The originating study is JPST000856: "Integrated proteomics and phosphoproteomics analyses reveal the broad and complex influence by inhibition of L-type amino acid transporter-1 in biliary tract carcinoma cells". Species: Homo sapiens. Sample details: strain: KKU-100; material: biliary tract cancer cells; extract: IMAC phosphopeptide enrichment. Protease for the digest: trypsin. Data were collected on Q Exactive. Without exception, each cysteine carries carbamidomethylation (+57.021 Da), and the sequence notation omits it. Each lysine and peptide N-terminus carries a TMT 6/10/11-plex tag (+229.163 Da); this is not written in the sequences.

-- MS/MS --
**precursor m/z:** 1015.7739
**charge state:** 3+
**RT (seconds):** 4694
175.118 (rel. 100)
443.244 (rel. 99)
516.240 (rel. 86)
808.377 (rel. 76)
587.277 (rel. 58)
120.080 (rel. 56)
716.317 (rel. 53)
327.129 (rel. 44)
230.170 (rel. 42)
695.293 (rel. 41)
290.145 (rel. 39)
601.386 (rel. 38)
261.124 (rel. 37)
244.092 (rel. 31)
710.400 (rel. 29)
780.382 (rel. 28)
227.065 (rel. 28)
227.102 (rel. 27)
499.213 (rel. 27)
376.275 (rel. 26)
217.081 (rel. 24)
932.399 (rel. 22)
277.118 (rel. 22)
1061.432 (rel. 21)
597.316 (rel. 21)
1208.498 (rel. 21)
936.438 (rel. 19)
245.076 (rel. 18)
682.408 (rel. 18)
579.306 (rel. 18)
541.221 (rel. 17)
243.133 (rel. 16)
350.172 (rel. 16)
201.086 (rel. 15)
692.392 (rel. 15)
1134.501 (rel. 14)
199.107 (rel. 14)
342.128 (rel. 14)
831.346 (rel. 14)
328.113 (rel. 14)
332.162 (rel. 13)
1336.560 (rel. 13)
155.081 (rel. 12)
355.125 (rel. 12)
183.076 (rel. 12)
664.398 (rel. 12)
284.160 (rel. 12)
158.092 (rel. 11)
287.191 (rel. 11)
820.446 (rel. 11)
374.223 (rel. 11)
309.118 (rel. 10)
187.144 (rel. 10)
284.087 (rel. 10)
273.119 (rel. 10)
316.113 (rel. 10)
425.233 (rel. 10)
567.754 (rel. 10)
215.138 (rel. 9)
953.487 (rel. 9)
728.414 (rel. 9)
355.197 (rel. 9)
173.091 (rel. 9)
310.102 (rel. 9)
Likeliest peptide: GSS[+79.9663]PGIQDTLEAEDGAFETDEAPEDR, probability 0.98
Theoretical neutral mass: 3044.2975 Da; Mass error: +0.8 ppm; Matched intensity: 78%; Bonds covered: 16 of 25; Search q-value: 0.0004; Species: Homo sapiens; Neutral mass: 3044.300 Da; Order taken from the database: P4-G5, D8-D14, G15-A16, P23-E24
Assignments:
175.118 → y1 +R
290.145 → y2 +D
516.240 → y4 +PE
587.277 → y5 +A
716.317 → y6 +E
831.346 → y7 +D
932.399 → y8 +T
1061.432 → y9 +E
1208.498 → y10 +F
1336.560 → y12 +GA
287.191 → b1 +G
374.223 → b2 +S
541.221 → b3 +S[+79.9663]
695.293 → b5 +PG
808.377 → b6 +I
936.438 → b7 +Q
158.092 → y1-NH3
273.119 → y2-NH3
499.213 → y4-NH3
443.244 → b3-H3PO4
597.316 → b5-H3PO4
710.400 → b6-H3PO4
953.487 → b8-H3PO4
1134.501 → b9-H2O
780.382 → a6
155.081 → internal PG
173.091 → internal EA-CO
183.076 → internal EA-H2O
187.144 → internal TL-CO
199.107 → internal PE-CO
201.086 → internal EA
215.138 → internal TL
217.081 → internal DT
227.065 → internal ED-H2O
227.102 → internal PE
243.133 → internal LE
244.092 → internal QD
245.076 → internal ED
277.118 → internal FE
316.113 → internal AED
342.128 → internal PED
120.080 → immonium F
230.170 → whole tag